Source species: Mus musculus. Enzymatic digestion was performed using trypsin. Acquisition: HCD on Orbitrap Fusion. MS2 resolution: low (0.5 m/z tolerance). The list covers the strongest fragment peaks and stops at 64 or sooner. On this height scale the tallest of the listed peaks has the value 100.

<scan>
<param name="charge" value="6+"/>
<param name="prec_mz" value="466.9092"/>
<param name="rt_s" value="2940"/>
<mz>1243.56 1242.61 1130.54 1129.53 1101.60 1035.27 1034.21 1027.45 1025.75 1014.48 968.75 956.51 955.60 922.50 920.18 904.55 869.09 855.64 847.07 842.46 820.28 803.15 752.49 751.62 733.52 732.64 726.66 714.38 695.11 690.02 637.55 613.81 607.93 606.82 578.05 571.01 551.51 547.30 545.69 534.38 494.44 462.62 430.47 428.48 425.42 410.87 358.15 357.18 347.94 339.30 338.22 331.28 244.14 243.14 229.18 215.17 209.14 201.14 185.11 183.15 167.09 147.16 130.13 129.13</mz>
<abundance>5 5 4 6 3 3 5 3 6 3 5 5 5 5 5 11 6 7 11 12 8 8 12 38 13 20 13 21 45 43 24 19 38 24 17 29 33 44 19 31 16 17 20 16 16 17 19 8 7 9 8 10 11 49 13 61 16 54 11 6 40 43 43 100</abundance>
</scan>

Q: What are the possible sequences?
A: LEMDLKDLEAHIDTANKNREEAIK
Posterior probability: 99%

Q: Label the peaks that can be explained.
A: 129.13 is y1-H2O, 147.16 is y1, 215.17 is a2, 243.14 is b2, 331.28 is y3, 430.47 is y7++, 494.44 is y8++, 547.30 is y14+++, 551.51 is y9++, 571.01 is y15+++ or b10-H2O++, 613.81 is y16+++, 637.55 is y11++, 690.02 is y18+++, 695.11 is y12++, 732.64 is y19+++, 751.62 is y13++, 820.28 is y14++, 842.46 is y7-NH3, 855.64 is y15++, 920.18 is y16++, 1034.21 is y18++, 1101.60 is y9